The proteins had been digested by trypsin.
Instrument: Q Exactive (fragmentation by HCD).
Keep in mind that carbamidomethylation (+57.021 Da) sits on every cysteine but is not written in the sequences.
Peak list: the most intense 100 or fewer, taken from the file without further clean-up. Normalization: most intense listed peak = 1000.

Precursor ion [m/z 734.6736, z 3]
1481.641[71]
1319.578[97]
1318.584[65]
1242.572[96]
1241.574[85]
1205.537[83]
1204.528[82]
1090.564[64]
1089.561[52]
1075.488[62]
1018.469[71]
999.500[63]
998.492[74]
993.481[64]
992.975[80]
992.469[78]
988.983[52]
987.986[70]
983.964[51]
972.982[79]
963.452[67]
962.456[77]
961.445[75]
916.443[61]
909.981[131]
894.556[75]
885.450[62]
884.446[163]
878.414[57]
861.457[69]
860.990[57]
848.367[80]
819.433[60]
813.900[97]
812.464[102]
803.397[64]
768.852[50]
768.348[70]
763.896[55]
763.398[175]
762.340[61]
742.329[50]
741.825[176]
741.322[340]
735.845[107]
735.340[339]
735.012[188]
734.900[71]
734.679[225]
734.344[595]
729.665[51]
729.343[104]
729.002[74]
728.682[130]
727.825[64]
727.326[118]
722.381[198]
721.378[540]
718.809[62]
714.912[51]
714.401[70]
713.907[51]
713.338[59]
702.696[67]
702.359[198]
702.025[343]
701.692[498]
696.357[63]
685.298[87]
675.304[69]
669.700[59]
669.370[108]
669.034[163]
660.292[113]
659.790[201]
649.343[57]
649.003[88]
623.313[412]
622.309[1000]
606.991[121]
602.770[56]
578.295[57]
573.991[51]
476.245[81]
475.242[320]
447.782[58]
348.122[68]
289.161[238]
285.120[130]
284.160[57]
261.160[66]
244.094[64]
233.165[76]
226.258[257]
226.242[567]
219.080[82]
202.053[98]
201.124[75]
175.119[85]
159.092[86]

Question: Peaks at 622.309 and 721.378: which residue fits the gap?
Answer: The distance between the peaks is 99.069, which fits the residue mass of valine (V), 99.068.

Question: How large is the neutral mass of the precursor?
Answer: Computed: 2200.999 Da. Method: (m/z − 1.00728) × 3.

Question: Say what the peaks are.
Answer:
175.119  y1 +R
289.161  y3 +GG
475.242  y4 +W
622.309  y5 +F
721.378  y6 +V
884.446  y7 +Y
998.492  y8 +N
1241.574  y11 +GGE
878.414  y15++
992.469  y17++ +EV
219.080  b2 +AM(ox)
348.122  b3 +E
685.298  b6 +VTH
848.367  b7 +Y
961.445  b8 +L
1018.469  b9 +G
1075.488  b10 +G
1204.528  b11 +E
602.770  b11++
1318.584  b12 +N
659.790  b12++
1481.641  b13 +Y
741.322  b13++
983.964  y17-NH3++
713.338  p-CH4SO+++
729.002  p-NH3+++
734.679  p+++
201.124  internal VT
244.094  internal EN
159.092  immonium W
476.245  y4 isotope
623.313  y5 isotope
660.292  b12++ isotope
722.381  y6 isotope
729.343  p-NH3+++ isotope
735.012  p+++ isotope
741.825  b13++ isotope
742.329  b13++ 2nd isotope
885.450  y7 isotope
962.456  b8 isotope
963.452  b8 2nd isotope
992.975  y17++ isotope
993.481  y17++ 2nd isotope
999.500  y8 isotope
1205.537  b11 isotope
1242.572  y11 isotope
1319.578  b12 isotope

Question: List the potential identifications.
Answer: AM(ox)EVTHYLGGENYVFWGGR
Match confidence: near certain, 99%